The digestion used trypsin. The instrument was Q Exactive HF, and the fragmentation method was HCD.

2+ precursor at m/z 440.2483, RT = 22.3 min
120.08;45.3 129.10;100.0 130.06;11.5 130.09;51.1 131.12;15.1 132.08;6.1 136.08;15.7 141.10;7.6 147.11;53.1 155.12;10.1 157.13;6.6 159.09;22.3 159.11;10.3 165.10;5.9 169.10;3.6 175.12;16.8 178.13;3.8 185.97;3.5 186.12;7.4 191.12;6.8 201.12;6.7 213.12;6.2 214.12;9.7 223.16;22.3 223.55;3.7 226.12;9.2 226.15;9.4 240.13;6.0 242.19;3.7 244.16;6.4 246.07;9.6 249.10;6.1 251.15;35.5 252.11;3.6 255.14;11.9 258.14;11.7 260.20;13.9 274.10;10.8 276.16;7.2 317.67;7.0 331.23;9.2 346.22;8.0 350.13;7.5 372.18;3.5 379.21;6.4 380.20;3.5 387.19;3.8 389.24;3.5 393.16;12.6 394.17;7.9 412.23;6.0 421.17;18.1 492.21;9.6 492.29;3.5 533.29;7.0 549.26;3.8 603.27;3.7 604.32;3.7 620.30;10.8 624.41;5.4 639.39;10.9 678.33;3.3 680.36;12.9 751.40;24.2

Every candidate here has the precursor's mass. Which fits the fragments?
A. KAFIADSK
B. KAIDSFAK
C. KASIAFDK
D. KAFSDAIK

Answer: D, KAFSDAIK. Matching the b and y ions to the spectrum gives 4 for A, 4 for B, 3 for C and 8 for D.

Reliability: high
Fragment annotation: 147.11 y1; 260.20 y2; 331.23 y3; 533.29 y5; 680.36 y6; 751.40 y7; 549.26 b5; 620.30 b6; 129.10 y1-H2O; 130.09 y1-NH3; 242.19 y2-H2O; 258.14 y5-H2O 2+; 603.27 b6-NH3; 274.10 internal SDA; 350.13 internal FSD; 387.19 internal SDAI; 421.17 internal AFSD; 120.08 immonium F